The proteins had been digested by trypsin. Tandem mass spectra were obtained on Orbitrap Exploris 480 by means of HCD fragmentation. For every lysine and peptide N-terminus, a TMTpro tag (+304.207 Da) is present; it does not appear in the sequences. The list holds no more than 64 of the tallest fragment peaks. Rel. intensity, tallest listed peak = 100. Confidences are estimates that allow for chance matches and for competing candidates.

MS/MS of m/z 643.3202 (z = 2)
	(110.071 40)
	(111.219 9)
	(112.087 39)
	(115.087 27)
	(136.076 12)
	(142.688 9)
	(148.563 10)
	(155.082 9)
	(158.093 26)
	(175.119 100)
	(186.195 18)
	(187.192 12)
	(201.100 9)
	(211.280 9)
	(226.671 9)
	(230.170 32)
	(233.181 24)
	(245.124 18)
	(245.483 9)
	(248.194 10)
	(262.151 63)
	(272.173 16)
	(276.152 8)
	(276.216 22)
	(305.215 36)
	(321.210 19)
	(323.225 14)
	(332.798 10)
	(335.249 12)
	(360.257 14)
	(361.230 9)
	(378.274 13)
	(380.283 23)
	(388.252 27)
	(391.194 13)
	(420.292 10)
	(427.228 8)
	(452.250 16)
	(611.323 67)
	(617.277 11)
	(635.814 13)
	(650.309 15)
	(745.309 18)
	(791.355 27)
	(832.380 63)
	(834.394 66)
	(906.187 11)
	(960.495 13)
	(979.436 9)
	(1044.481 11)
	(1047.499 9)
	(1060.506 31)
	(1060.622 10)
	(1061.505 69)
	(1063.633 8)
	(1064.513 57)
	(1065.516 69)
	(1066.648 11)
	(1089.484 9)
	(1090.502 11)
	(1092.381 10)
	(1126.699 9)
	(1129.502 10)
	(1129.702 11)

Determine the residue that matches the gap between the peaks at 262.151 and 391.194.
Delta = 129.043; match: glutamate (E) (residue mass 129.043).

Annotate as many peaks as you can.
- 175.119: y1
- 262.151: y2
- 391.194: y3
- 650.309: y6
- 834.394: y8
- 452.250: b1
- 158.093: y1-NH3
- 245.124: y2-NH3
- 960.495: b7-CH4SO
- 611.323: precursor-CH4SO 2+
- 112.087: Imm-R-NH3
- 305.215: whole tag

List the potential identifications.
M(+15.99)PSASTESR 0.99

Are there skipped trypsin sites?
Missed sites: 0.